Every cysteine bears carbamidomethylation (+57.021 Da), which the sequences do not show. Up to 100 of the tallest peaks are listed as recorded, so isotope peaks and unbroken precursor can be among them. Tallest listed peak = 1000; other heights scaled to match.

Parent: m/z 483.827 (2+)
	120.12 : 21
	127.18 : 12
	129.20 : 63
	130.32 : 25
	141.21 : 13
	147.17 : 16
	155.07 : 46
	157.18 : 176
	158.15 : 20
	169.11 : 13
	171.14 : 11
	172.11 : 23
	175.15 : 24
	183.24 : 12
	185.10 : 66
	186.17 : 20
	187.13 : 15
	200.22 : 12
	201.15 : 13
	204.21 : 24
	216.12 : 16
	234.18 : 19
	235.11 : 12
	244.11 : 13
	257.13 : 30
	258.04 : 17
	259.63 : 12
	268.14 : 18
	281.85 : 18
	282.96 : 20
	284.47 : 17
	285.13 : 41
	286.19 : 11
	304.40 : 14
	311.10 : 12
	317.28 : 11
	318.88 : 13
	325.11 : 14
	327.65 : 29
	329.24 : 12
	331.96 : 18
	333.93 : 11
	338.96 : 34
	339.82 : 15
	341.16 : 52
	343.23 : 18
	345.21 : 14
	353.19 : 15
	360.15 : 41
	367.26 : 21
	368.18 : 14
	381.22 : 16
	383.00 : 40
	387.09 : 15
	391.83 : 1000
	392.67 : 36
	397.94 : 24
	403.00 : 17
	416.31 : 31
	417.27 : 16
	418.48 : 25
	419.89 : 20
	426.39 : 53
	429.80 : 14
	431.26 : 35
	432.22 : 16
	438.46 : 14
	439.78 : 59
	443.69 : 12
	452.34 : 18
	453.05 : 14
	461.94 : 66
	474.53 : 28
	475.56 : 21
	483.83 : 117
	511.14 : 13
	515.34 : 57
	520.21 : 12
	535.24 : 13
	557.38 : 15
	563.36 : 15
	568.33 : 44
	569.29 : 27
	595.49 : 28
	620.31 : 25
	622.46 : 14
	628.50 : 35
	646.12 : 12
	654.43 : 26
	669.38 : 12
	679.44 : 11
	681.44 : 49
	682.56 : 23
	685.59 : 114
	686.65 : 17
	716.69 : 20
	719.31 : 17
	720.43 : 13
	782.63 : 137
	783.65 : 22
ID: AIPGLVLRK, near certain, 98%
Modifications: none | Chemical formula: C45H83N13O10 | Calculated monoisotopic mass: 965.6386 Da | Share of listed intensity explained: 46% | Bonds covered: 5 of 8 | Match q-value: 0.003 | Neutral mass: 965.639 Da | Order not fixed by the main ion series: A1-I2, L7-K9
Assignments: 129.20 (y1-H2O), 157.18 (a2), 185.10 (b2), 391.83 (y7^2+), 416.31 (y3), 515.34 (y4), 628.50 (y5), 685.59 (y6), 686.65 (y6 isotope), 782.63 (y7), 783.65 (y7 isotope)

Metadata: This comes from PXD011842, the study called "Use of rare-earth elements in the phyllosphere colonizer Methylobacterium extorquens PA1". This one is from Methylorubrum extorquens PA1. Sample details: strain: PA1; material: bacterial cells. The enzyme used for digestion was trypsin. Note that the data were acquired on Orbitrap Fusion with HCD fragmentation. Fragment masses are of low resolution, good to about 0.5 m/z.